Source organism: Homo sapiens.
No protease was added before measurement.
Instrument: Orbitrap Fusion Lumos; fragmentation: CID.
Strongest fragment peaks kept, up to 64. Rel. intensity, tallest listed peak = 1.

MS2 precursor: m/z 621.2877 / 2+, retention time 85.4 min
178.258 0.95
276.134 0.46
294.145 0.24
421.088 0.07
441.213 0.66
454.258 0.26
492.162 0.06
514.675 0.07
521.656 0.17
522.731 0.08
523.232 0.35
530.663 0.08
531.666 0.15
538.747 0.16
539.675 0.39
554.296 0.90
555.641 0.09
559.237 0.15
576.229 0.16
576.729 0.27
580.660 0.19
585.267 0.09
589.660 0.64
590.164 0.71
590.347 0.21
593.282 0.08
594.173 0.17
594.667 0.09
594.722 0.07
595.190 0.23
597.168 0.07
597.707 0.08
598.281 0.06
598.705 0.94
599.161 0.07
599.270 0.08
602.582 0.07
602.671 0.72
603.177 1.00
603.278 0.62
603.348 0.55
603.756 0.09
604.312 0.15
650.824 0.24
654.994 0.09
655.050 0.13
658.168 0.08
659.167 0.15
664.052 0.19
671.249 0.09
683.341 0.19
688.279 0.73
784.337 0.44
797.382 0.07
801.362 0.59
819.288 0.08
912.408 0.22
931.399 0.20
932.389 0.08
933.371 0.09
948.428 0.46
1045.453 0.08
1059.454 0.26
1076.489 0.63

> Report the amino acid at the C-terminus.
It is phenylalanine (F).

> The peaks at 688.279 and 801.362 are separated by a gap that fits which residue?
Peak-to-peak difference 113.083; matches leucine or isoleucine (L/I), residue mass 113.084.

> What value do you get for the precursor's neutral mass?
The calculation (m/z − 1.00728) × 2 returns 1240.561 Da.

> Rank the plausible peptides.
1. SEIDNELFQF	near certain

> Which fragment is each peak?
y2-H2O = 276.134 | y2 = 294.145 | y3 = 441.213 | y4 = 554.296 | b5 = 559.237 | b6-NH3 = 671.249 | y5 = 683.341 | b6 = 688.279 | b7-NH3 = 784.337 | y6 = 797.382 | b7 = 801.362 | y7 = 912.408 | b8-NH3 = 931.399 | b8 = 948.428 | b9-NH3 = 1059.454 | b9 = 1076.489

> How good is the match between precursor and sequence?
Calc. m/z 621.2879, error -0.3 ppm.

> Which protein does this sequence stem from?
NEDD4-binding protein 2-like 2 (N4BP2L2, Q92802), residues 166 to 175.

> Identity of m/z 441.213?
m/z 441.213 is assigned as y3, that is, the last 3 residues (FQF), charge 1+.